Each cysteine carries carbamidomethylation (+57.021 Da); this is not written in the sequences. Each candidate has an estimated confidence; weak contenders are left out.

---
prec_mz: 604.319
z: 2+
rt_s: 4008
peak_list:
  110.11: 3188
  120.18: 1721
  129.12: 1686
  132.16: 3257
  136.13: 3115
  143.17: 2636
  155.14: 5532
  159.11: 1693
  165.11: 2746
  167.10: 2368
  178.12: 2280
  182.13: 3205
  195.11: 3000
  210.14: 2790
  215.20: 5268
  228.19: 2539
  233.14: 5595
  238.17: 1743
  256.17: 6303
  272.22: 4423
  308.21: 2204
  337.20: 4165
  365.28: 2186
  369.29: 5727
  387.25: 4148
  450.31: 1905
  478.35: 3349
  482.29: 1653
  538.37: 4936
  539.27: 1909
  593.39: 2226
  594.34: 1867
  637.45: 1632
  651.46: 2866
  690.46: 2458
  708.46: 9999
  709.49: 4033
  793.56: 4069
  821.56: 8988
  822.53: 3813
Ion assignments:
mz,ion
132.16,y1
233.14,y2
387.25,y4
228.19,b3
365.28,b4
478.35,b5
593.39,b6
708.46,b7
821.56,b8
210.14,b3-H2O
690.46,b7-H2O
143.17,a2
337.20,a4
450.31,a5
110.11,imm. H
709.49,b7 isotope
822.53,b8 isotope
Putative peptide: AVGHLDDLPGTL
Match probability: 99%
Close rivals: nothing close
Mods: none
Theoretical neutral mass: 1206.6245 Da
Bonds covered: 8 of 11
Measured neutral mass: 1206.623 Da
Termini: one end was not made by the enzyme

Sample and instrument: The peptides come from proteins digested with trypsin. Fragmented by HCD. MS2 resolution: low (0.5 m/z tolerance).